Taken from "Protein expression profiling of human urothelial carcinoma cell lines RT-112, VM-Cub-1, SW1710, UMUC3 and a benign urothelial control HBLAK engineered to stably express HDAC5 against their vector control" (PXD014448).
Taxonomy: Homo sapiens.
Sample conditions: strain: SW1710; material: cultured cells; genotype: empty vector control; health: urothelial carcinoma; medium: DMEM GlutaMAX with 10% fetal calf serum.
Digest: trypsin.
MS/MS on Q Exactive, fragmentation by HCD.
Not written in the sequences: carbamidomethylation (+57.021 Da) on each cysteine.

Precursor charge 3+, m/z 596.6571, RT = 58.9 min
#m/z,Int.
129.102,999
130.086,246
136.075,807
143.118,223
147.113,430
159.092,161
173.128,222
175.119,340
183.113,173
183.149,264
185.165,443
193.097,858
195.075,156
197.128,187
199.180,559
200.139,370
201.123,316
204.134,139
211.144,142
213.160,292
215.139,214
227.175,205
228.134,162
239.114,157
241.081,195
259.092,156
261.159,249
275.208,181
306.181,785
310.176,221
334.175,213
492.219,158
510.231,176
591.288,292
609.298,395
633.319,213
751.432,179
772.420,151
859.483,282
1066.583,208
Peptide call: HTSPSVISDLFTDIKK (prob. 0.90)
Mass error: +1.7 ppm
Backbone bonds with an ion: 7 of 15
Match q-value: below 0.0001
Source protein: Nesprin-2 (SYNE2, Q8WXH0)
Organism: Homo sapiens
Neutral mass: 1786.949 Da
Peak annotations:
y1-H2O	129.102
y1-NH3	130.086
y1	147.113
b2	239.114
y2	275.208
b5-H2O	492.219
b5	510.231
b6-H2O	591.288
b6	609.298
y6	751.432
y9	1066.583